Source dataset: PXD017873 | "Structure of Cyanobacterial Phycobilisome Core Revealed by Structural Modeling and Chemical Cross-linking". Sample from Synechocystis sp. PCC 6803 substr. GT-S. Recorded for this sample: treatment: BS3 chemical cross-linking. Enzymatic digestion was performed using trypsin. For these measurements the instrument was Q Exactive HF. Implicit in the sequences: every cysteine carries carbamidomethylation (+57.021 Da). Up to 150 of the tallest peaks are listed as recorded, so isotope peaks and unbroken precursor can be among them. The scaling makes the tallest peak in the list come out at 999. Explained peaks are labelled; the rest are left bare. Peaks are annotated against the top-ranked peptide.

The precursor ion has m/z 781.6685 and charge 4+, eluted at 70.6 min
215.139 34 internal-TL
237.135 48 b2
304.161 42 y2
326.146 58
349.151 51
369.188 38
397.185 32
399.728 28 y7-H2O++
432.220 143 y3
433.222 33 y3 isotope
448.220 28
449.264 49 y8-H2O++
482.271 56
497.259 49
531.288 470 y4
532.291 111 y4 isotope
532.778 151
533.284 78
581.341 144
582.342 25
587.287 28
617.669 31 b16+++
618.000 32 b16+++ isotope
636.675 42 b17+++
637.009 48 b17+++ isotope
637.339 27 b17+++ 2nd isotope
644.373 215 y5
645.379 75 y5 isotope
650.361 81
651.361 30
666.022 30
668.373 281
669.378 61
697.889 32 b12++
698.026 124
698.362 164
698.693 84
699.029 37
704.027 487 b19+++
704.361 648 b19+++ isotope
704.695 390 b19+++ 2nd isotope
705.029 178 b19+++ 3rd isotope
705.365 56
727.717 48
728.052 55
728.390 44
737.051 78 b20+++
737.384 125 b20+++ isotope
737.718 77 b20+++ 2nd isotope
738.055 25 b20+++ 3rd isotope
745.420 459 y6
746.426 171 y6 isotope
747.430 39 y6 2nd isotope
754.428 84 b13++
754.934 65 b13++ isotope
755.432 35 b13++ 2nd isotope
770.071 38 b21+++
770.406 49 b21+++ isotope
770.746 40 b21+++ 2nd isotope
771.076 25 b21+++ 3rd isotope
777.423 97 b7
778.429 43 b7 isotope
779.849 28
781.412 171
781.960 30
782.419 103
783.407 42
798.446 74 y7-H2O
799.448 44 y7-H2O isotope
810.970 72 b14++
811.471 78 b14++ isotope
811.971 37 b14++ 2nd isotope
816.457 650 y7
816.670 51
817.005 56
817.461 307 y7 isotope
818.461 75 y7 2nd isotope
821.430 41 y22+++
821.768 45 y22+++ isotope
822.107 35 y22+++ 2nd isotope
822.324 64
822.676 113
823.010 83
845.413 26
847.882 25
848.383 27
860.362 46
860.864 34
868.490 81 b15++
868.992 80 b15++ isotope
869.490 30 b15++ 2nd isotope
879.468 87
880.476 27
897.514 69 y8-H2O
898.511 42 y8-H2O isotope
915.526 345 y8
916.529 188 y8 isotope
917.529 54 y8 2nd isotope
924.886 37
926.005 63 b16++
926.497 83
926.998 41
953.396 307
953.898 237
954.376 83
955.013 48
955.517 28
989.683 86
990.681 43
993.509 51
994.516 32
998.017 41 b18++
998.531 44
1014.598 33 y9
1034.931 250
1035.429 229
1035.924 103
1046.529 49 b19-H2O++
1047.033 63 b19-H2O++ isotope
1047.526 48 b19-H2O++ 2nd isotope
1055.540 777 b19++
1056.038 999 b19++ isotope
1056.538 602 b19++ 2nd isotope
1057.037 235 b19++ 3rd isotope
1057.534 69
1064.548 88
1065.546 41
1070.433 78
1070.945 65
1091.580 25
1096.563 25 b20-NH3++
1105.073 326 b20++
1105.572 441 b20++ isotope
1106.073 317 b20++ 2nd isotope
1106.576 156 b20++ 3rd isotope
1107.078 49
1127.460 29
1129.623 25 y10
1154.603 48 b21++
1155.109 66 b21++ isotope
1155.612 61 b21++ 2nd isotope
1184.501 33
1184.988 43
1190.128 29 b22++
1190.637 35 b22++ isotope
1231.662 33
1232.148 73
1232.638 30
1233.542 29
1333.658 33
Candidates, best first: {"HVQIALDHRPNIIIDDGSDVVATLVQER": 0.99}
PTMs: none
Bonds covered: 18 of 27
Taxon: Synechocystis sp.
Order not fixed by the main ion series: H1-V2, Q3-L6, H8-I12, E27-R28